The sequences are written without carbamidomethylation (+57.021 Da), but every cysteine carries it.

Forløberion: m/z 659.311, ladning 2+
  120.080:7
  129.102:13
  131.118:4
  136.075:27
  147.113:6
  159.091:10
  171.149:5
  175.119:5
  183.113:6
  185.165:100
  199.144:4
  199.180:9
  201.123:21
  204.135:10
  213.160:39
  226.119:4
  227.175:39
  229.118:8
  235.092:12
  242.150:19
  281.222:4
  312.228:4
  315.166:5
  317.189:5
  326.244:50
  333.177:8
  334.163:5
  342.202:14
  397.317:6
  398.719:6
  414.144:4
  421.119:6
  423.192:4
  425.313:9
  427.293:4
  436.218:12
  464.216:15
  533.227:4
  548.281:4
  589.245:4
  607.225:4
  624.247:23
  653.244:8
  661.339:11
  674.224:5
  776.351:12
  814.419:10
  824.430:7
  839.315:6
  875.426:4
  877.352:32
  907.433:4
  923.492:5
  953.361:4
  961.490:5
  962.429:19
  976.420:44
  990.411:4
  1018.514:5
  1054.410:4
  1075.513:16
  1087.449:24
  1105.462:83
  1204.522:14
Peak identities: 129.102 is y1-H2O; 147.113 is y1; 185.165 is a2; 201.123 is int(VE-CO); 204.135 is y2; 213.160 is b2; 229.118 is int(VE); 315.166 is y3-H2O; 333.177 is y3; 342.202 is b3; 414.144 is int(N[Ammonia-loss]GVC); 421.119 is int(CME); 464.216 is y4; 607.225 is y5-NH3; 624.247 is y5; 877.352 is y8; 976.420 is y9; 1087.449 is y10-H2O; 1105.462 is y10; 1204.522 is y11
Candidates:
1) IVEVN[Ammonia-loss]GVCMEGK (favoured)
Observed mass: 1316.607 Da

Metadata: The sample derives from Homo sapiens. Experimental condition: material: retinal pigment epithelium, organelle-enriched fraction; clinical group: early AMD (Minnesota Grading System stage 2). Enzyme used for proteolysis: trypsin. Mass spectrometer: Orbitrap Fusion Lumos.